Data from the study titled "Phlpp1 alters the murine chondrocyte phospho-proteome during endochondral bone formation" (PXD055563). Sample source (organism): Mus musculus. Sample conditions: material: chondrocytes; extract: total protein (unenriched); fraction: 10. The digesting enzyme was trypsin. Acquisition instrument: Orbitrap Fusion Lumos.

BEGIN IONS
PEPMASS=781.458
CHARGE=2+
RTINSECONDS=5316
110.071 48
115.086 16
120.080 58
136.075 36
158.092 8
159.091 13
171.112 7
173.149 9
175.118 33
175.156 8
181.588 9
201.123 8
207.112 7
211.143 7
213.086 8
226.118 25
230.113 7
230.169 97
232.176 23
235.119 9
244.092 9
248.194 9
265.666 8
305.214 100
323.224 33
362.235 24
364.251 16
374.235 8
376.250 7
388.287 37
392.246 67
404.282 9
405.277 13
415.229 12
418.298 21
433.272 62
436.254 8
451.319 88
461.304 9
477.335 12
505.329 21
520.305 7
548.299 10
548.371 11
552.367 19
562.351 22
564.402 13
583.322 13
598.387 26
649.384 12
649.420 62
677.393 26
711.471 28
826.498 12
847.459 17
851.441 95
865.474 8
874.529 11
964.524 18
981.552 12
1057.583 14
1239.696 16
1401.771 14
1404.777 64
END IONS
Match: (tmtpro)-SLGSSDLK(tmtpro)F, confident, 99%
Modifications: a TMTpro tag on the N-terminus and a TMTpro tag on K8; Share of listed intensity explained: 33%; Protein: 3-hydroxyisobutyryl-CoA hydrolase, mitochondrial (Hibch, Q8QZS1); Position in protein: 377-385; Neutral mass: 1560.901 Da
Fragment matches: F immonium at 120.08, cleaved tag at 305.21, a1 at 364.25, b1 at 392.25, a2 at 477.34, b2 at 505.33, b3 at 562.35, y2 at 598.39, b4 at 649.38, y3 at 711.47, y4 at 826.50, b6 at 851.44, b7 at 964.52, y7 at 1057.58